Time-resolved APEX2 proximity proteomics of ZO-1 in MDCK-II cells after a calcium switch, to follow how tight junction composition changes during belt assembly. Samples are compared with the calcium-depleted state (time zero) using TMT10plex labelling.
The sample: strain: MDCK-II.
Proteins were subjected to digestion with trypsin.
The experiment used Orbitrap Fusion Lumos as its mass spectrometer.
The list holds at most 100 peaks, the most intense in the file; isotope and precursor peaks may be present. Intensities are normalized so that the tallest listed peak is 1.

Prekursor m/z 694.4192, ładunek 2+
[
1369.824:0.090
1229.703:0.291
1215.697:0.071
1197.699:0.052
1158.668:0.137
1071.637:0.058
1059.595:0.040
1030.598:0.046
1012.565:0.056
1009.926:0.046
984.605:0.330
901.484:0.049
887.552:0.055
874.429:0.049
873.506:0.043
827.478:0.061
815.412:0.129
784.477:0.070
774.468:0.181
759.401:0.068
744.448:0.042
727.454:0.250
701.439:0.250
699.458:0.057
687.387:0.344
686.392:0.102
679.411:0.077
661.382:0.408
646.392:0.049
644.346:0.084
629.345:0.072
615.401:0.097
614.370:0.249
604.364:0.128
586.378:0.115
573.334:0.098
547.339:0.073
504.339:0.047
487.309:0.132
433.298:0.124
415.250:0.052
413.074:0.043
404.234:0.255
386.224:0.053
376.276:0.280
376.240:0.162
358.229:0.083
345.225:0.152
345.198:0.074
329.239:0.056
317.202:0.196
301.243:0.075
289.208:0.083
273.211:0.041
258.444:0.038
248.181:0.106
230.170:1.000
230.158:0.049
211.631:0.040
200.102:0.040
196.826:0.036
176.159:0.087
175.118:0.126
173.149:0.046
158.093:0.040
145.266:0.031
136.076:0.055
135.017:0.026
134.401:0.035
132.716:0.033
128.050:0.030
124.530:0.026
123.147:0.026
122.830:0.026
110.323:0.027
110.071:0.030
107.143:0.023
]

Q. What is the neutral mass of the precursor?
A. Mass (neutral) 1386.824 Da, computed as (m/z − 1.00728) × 2.

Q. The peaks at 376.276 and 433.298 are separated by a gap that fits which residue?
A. The spacing of 57.022 matches glycine (G), whose residue mass is 57.021.

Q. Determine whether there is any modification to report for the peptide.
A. Yes. Modification(s): a TMT 6/10/11-plex tag on the N-terminus and a TMT 6/10/11-plex tag on K10.

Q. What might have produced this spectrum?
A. (tmt)-SSPLLGGNGK(tmt)
Est. probability: 99%

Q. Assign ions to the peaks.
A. 230.170 whole tag, 289.208 a1, 317.202 b1, 376.240 a2, 376.276 y1, 386.224 b2-H2O, 404.234 b2, 433.298 y2, 547.339 y3, 586.378 a4, 604.364 y4, 614.370 b4, 661.382 y5, 699.458 a5, 727.454 b5, 774.468 y6, 784.477 b6, 887.552 y7, 984.605 y8, 1012.565 b9, 1071.637 y9